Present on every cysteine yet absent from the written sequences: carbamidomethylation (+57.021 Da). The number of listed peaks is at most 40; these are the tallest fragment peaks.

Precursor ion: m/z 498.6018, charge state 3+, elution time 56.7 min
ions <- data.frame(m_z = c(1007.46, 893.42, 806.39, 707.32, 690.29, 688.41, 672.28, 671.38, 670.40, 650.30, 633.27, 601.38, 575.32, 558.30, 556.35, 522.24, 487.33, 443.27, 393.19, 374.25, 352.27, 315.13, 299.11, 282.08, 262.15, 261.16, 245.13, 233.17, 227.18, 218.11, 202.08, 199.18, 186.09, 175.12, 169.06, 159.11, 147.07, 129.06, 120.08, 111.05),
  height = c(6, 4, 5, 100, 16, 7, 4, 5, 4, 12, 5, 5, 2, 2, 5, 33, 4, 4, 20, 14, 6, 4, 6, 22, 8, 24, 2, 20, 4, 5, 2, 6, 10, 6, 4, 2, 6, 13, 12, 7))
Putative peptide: LFLLNSVGQEMSR (99%)
Modified residues: none; Molecular formula: C65H108N18O20S; Precursor mass error: +8.5 ppm; Explained intensity: 79%; Organism: Homo sapiens; Neutral mass: 1492.784 Da; Stretches of unproven order: L1-F2
Peak labels: 120.08 -> imm F, 175.12 -> y1, 186.09 -> internal GQ, 199.18 -> internal LL-CO, 202.08 -> internal NS, 227.18 -> internal LL, 233.17 -> a2, 245.13 -> y2-NH3, 261.16 -> b2, 262.15 -> y2, 315.13 -> internal GQE, 374.25 -> b3, 393.19 -> y3, 487.33 -> b4, 522.24 -> y4, 601.38 -> b5, 633.27 -> y5-NH3, 650.30 -> y5, 670.40 -> b6-H2O, 671.38 -> b6-NH3, 688.41 -> b6, 690.29 -> y6-NH3, 707.32 -> y6, 806.39 -> y7, 893.42 -> y8, 1007.46 -> y9

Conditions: Sample source (organism): Homo sapiens. Digest: trypsin. Fragmented using HCD.